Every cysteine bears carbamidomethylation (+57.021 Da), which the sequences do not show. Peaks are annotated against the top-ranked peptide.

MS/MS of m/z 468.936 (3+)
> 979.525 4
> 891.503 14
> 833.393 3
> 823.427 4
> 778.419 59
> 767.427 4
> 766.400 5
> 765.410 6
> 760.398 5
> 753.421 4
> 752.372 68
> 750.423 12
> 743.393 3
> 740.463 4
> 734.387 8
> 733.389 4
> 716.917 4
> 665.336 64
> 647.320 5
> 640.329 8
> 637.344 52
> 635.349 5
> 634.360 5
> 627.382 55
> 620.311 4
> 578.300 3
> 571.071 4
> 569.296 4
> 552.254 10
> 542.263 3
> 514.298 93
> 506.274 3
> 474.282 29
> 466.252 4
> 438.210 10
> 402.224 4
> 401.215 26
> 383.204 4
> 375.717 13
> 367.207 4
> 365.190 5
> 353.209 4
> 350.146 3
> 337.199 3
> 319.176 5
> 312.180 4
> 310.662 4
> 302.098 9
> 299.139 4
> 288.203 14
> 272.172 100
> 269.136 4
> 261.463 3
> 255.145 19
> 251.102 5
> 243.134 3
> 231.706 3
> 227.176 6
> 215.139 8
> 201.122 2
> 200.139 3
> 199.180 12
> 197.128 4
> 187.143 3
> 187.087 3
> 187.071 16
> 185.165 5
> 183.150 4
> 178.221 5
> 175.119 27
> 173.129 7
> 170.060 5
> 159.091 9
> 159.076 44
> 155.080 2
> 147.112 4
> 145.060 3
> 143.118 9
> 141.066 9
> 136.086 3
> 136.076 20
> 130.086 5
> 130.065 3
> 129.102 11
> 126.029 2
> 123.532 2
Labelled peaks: 175.12: y1 +R, 272.17: y2 +P, 401.22: y3 +E, 514.30: y4 +L, 627.38: y5 +I, 740.46: y6 +I, 145.06: b2 +GS, 438.21: b5 +GVH, 552.25: b7 +GG, 665.34: b8 +L, 778.42: b9 +I, 891.50: b10 +I, 255.15: y2-NH3, 383.20: y3-H2O, 647.32: b8-H2O, 750.42: a9, 199.18: internal-LI-CO, 215.14: internal-LE-CO, 227.18: internal-LI, 243.13: internal-LE
Proposed peptide: GSGVHGGLIILEPR [99%]
Molecular formula: C62H105N19O18
Explained intensity: 51%
Bonds covered: 9 of 13
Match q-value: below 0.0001
Protein: Liprin-beta-2 (PPFIBP2, Q8ND30)
Organism: Homo sapiens
Observed mass: 1403.786 Da
Order not shown by the fragments: G1-S2, G3-H5
Probably mixed in: DADYWLR, 2+, precursor 469.72. Ions: 187.07: b2, 288.20: y2, 302.10: b3, 474.28: y3, 637.34: y4, 752.37: y5

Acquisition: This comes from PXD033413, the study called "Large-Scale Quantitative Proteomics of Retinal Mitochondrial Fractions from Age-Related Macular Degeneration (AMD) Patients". Species: Homo sapiens. Conditions of this sample: material: retinal pigment epithelium, organelle-enriched fraction; clinical group: early AMD (Minnesota Grading System stage 2). The proteins had been digested by trypsin. MS instrument: Orbitrap Fusion Lumos.